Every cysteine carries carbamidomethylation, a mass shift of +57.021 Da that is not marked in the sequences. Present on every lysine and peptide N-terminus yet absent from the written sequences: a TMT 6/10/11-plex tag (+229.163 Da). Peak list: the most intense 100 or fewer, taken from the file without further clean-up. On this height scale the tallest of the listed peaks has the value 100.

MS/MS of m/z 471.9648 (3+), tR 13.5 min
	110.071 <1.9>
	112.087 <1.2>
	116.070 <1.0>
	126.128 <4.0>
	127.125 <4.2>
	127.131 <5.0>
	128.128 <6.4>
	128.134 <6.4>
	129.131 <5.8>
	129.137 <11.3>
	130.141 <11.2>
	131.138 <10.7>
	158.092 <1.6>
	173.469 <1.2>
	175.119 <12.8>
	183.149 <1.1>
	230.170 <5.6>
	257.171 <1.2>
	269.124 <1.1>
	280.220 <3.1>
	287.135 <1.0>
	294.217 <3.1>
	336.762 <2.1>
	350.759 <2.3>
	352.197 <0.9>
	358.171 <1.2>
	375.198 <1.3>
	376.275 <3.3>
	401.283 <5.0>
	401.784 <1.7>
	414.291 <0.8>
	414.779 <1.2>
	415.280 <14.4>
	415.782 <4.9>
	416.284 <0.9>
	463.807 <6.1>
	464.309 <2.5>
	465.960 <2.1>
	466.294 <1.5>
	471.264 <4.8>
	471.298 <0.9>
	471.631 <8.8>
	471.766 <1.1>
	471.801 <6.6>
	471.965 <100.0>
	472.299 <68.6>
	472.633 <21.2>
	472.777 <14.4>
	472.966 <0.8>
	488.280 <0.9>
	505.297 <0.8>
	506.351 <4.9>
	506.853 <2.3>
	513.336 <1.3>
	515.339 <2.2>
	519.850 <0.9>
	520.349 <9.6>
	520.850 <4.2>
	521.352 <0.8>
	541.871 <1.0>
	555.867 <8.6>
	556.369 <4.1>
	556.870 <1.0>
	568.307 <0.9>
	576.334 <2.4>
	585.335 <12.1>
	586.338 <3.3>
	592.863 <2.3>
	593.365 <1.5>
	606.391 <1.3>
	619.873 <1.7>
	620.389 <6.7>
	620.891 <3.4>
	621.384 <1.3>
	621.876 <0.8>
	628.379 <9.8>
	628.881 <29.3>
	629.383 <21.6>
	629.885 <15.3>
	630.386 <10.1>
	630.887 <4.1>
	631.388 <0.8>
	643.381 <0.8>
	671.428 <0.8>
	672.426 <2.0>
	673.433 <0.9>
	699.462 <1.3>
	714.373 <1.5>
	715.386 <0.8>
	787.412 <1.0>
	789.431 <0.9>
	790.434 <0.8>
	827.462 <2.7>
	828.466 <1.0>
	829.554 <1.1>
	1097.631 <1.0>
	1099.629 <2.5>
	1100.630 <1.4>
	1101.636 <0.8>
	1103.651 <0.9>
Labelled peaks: 112.087 [immonium R-NH3]; 126.128 [reporter]; 127.125 [reporter]; 127.131 [reporter]; 128.128 [reporter]; 128.134 [reporter]; 129.131 [reporter]; 129.137 [reporter]; 130.141 [reporter]; 131.138 [reporter]; 158.092 [y1-NH3]; 175.119 [y1]; 230.170 [intact tag]; 287.135 [y2-NH3]; 294.217 [b1++]; 350.759 [b2++]; 358.171 [y3-NH3]; 375.198 [y3]; 415.280 [b3++]; 415.782 [b3++ iso1]; 416.284 [b3++ iso2]; 463.807 [b4++]; 464.309 [b4++ iso1]; 465.960 [parent-H2O+++]; 466.294 [parent-H2O+++ iso1]; 471.965 [parent+++]; 472.299 [parent+++ iso1]; 472.633 [parent+++ iso2]; 472.966 [parent+++ iso3]; 488.280 [y4]; 520.349 [b5++]; 520.850 [b5++ iso1]; 521.352 [b5++ iso2]; 555.867 [b6++]; 556.369 [b6++ iso1]; 556.870 [b6++ iso2]; 568.307 [y5-NH3]; 585.335 [y5]; 586.338 [y5 iso1]; 620.389 [b7++]; 620.891 [b7++ iso1]; 714.373 [y6]; 827.462 [y7]; 828.466 [y7 iso1]; 829.554 [b3]
Best match: KLEPIAER, probability 0.99
Molecular formula: C58[13C]8H114N14[15N]2O17; Calculated mass: 1412.8757 Da; Explained intensity: 66%; Observed mass: 1412.873 Da; Order taken from the database: none

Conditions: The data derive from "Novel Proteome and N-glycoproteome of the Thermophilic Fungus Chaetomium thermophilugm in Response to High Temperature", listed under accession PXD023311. Taxon: Thermochaetoides thermophila. The sample: strain: CGMCC 3.17990; material: mycelium; medium: CCM medium; time: 3 days growth; temperature: 30, 50 and 55 °C mixed in one TMT set; fraction: 4. The protein sample was treated with trypsin for digestion. The peptide ions were fragmented by HCD; the mass spectrometer was Q Exactive Plus.